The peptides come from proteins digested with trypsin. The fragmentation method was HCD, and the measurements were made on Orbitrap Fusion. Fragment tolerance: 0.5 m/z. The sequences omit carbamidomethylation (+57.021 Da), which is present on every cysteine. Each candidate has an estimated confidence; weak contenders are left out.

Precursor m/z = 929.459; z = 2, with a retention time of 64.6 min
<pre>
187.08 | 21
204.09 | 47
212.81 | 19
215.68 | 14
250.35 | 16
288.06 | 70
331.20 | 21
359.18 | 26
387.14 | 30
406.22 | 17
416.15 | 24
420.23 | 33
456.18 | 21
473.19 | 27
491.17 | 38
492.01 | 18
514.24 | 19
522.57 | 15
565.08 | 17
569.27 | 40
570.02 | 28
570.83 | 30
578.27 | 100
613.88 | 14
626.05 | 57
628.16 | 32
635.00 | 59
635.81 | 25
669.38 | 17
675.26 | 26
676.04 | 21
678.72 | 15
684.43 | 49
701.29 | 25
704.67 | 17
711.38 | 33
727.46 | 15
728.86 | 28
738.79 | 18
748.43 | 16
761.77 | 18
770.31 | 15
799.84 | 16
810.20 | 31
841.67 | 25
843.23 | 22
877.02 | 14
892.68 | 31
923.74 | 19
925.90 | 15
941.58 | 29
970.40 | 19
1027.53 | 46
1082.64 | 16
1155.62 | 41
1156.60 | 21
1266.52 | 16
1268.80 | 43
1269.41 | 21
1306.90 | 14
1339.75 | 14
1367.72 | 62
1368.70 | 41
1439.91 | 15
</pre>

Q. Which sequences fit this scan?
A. TLGSRDPNWQLVATDAGG [0.99]

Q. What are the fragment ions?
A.
204.09 y3
420.23 y5
491.17 y6
359.18 b4
727.46 b7
1027.53 b9
514.24 b9(2+)
1155.62 b10
578.27 b10(2+)
1268.80 b11
635.00 b11(2+)
1367.72 b12
684.43 b12(2+)
473.19 y6-H2O
331.20 a4
1339.75 a12
187.08 a2 or y3-NH3
1156.60 b10 iso1
1368.70 b12 iso1

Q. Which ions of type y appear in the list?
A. y3, y5 and y6.

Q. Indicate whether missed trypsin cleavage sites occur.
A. 1 altogether: after R5.